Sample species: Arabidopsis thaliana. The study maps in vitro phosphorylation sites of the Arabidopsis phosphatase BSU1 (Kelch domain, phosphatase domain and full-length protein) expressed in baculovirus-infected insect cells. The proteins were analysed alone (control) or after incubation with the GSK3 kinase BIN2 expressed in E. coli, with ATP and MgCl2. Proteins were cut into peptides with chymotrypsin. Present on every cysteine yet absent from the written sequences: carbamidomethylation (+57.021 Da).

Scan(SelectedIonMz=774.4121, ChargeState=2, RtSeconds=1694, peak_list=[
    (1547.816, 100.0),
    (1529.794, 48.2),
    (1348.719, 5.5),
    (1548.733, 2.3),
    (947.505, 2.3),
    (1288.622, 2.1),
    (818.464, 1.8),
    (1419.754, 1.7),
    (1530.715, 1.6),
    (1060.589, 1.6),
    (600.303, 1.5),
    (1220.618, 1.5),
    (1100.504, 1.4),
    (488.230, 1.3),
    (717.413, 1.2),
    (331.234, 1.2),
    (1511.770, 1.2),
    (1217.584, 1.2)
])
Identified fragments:
| m/z | ion |
|---|---|
| 331.234 | y3 +AIK |
| 717.413 | y7 |
| 818.464 | y8 +T |
| 947.505 | y9 +E |
| 1060.589 | y10 +L |
| 1220.618 | y11 +C |
| 1348.719 | y12 +K |
| 1419.754 | y13 +A |
| 488.230 | b4 |
| 1217.584 | b11 |
| 1288.622 | b12 +A |
| 1100.504 | b10-H2O |
| 1547.816 | prec |
Suggested sequence: QAKCLETGETVAIK
Confidence in the match: very likely
Chemical formula: C65H114N18O23S
Precursor mass error: +4.6 ppm
Intensity explained: 69%
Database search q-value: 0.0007
Neutral mass: 1546.810 Da
Peptide ends: one end was not made by the enzyme
Order not fixed by the main ion series: G8-V11, I13-K14